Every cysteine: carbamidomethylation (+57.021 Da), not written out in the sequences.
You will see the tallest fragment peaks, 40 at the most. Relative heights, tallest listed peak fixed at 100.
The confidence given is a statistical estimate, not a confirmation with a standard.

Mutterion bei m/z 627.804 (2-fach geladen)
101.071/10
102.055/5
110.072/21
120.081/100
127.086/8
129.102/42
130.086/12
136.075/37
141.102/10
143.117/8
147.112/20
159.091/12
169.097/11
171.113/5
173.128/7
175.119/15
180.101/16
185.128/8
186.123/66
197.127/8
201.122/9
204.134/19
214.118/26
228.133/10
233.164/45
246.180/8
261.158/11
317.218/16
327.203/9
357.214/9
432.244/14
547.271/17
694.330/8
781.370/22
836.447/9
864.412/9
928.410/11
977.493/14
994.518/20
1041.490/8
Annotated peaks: y1 +K at 147.112; y2 +G at 204.134; y3 +I at 317.218; y4 +D at 432.244; y5 +N(deam) at 547.271; y7 +SF at 781.370; y8 +M(ox) at 928.410; y9 +L at 1041.490; b2 +NV at 214.118; b3 +L at 327.203; y1-H2O at 129.102; y1-NH3 at 130.086; y8-CH4SO at 864.412; y9-CH4SO at 977.493; a2 at 186.123; int. IG-CO at 143.117; int. IG at 171.113; immonium F at 120.081
Putative peptide: NVLM(ox)SFN(deam)DIGK - 99%
Formula: C54H87N13O19S; Theoretical neutral mass: 1253.5962 Da; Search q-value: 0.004; Observed mass: 1253.593 Da; Residues whose order the peaks leave open: N1-V2, S5-F6

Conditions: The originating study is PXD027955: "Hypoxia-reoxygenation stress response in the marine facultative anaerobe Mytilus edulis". Taxon: Mytilus edulis. Recorded for this sample: material: digestive gland mitochondria; extract: phosphoprotein enrichment; treatment: hypoxia-reoxygenation (10 min anoxia, 15 min reoxygenation). The peptides come from proteins digested with trypsin. MS/MS acquired on Q Exactive.